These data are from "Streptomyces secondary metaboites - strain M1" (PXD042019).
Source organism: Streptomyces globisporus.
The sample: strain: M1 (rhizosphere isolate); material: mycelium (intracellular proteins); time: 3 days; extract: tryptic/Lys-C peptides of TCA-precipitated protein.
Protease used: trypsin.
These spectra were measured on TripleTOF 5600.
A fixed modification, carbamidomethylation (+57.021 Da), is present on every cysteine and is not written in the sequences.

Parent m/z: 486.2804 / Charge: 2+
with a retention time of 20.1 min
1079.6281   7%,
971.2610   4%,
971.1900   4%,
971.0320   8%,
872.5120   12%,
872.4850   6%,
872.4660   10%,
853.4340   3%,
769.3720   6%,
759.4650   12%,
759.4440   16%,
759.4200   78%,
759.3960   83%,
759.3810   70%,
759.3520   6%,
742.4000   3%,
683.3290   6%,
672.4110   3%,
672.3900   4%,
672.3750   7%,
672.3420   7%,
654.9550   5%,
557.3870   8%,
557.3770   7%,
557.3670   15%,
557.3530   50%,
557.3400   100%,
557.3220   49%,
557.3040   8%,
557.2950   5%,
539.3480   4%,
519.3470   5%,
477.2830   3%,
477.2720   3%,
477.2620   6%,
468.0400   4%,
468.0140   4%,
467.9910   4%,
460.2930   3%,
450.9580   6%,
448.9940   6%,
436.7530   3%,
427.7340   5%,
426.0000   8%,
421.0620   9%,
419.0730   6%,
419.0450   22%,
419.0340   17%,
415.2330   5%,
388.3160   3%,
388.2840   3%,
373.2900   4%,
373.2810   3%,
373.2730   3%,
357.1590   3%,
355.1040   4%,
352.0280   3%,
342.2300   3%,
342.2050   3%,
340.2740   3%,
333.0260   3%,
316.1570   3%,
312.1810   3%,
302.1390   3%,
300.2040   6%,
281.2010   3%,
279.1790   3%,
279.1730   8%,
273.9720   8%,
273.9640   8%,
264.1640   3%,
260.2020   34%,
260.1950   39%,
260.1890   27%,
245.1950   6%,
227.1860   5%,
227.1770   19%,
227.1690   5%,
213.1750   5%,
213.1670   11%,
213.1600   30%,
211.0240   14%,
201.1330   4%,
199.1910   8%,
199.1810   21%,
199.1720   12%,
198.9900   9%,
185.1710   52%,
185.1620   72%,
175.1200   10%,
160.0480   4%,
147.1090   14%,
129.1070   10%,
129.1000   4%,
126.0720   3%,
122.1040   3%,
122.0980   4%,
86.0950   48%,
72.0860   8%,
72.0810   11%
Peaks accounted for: y1 (175.1200) | y4 (460.2930) | y5 (557.3400) | y5^2+ (279.1730) | y6 (672.3750) | y7 (759.3960) | y8 (872.4850) | y8^2+ (436.7530) | b2 (213.1600) | y8-H2O^2+ (427.7340) | a2 (185.1620) | prec-H2O^2+ (477.2720) | immonium V (72.0810) | immonium L/I (86.0950)
Putative IDs: {"VLSDPTIAR": "secure"}
Molecular formula: C42H74N12O14
Calculated mass: 970.5447 Da
Error: +1.5 ppm
Explained intensity: 30%
Bond coverage: 6 of 8
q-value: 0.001
Protein: Oxidoreductase of aldo/keto reductase family, subgroup 1 (SGL43_03648, A0ABN8V248)
Residues: 197-205